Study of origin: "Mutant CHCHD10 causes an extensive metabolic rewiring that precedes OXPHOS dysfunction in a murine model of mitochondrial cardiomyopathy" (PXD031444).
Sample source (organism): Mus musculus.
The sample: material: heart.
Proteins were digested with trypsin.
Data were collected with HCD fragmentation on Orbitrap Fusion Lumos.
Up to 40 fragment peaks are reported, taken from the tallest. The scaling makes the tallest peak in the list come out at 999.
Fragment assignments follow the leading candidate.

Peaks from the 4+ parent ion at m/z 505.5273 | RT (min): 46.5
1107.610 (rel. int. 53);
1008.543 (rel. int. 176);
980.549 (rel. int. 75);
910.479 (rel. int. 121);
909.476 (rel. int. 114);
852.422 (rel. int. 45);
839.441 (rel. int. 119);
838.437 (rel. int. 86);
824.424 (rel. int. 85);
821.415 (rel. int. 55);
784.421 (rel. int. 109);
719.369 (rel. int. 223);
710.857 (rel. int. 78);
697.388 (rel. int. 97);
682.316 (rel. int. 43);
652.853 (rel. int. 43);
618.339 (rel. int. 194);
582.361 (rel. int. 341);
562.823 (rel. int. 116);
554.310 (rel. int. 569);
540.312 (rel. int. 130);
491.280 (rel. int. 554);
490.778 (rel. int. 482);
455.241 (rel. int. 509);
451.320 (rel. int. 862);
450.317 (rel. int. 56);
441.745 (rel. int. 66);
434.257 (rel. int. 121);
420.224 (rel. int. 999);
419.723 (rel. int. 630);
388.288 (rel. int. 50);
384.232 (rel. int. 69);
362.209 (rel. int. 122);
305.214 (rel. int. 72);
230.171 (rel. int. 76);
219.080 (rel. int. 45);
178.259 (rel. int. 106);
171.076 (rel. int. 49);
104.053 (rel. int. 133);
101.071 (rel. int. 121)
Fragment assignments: y1 451.320, b4^2+ 419.723, b7^2+ 554.310, b5^2+ 455.241, y2 582.361, b10^2+ 719.369, b8^2+ 618.339, b6 1008.543, immonium M 104.053, b3^2+ 362.209, b5 isotope 910.479, immonium Q 101.071, b5 909.476, y4 784.421, y3 697.388, b4 838.437, b10-NH3^2+ 710.857, a6 980.549, whole tag 305.214, b4-NH3 821.415, b7 1107.610, b9-H2O^2+ 652.853
Match: (tmtpro)-RFDDAVVQSDMK(tmtpro) (confident, 99%)
Modified residues: a TMTpro tag on the N-terminus and a TMTpro tag on K12; Formula: C75[13C]14H145N19[15N]4O27S; Theoretical neutral mass: 2018.0752 Da; Mass error: +2.4 ppm; Intensity explained: 60%; Cleavages seen: 9 of 11; Species: Mus musculus